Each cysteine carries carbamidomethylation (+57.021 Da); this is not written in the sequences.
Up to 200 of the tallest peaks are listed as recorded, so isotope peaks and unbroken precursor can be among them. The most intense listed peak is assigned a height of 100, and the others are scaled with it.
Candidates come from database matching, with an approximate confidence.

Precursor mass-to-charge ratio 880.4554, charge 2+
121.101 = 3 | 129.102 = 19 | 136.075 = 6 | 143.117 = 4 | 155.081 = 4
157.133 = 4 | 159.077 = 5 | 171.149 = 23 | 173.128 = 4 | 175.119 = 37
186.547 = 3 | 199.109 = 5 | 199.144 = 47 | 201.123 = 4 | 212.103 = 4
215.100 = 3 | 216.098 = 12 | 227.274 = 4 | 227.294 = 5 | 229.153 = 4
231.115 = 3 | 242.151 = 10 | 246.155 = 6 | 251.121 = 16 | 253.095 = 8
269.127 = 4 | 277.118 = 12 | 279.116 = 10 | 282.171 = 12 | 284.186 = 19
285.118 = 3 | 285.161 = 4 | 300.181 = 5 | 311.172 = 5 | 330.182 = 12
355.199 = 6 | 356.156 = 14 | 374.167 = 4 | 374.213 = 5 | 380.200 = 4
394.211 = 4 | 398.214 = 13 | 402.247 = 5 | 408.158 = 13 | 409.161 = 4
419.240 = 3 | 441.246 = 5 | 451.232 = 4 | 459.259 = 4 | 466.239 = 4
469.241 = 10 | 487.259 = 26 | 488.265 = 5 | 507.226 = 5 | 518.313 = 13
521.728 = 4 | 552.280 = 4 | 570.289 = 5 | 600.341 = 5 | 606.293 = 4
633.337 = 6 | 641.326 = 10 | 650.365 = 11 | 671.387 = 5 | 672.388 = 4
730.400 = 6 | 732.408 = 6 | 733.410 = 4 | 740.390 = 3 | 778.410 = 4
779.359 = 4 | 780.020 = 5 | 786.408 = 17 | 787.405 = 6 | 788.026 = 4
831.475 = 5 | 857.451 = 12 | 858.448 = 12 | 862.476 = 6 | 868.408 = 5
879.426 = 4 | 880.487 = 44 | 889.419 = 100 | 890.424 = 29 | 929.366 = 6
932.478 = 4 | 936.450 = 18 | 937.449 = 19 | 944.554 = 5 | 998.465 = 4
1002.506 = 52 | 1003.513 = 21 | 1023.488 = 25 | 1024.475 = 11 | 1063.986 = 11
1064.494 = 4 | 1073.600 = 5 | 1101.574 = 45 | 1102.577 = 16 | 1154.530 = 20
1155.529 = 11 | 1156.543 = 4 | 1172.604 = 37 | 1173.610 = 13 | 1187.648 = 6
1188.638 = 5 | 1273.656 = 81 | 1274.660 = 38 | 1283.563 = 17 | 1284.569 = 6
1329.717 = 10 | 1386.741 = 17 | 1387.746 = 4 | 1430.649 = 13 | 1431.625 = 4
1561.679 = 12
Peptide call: ASAGSITAVIPYYGYAR [very high]
Modifications: none
Error: +1.2 ppm
Explained intensity: 43%
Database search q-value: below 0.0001
Source protein: Ribose-phosphate pyrophosphokinase (prs, Q1D294)
Protein's organism: Myxococcus xanthus
Precursor neutral mass: 1758.896 Da
Order taken from the database: A1-S2, A3-S5, P11-Y13, G14-Y15
Peak labels:
ion	m/z
immonium Y	136.08
b2	159.08
int SI-CO	173.13
y1	175.12
int SI	201.12
b3-H2O	212.10
int SAG	216.10
y2	246.16
b4-H2O	269.13
b5-H2O	356.16
b5	374.17
y4	466.24
b6-H2O	469.24
b7-H2O	570.29
b8-H2O	641.33
b9-H2O	740.39
y7	889.42
y7 isotope	890.42
y8	1002.51
y8 isotope	1003.51
y9	1101.57
y9 isotope	1102.58
y10	1172.60
y10 isotope	1173.61
y11	1273.66
y11 isotope	1274.66
y12	1386.74
y12 isotope	1387.75

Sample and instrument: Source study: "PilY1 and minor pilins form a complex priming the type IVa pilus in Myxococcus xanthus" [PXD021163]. Sample organism: Myxococcus xanthus DK 1622. Peptides were generated by digestion with trypsin. Spectra from Q Exactive.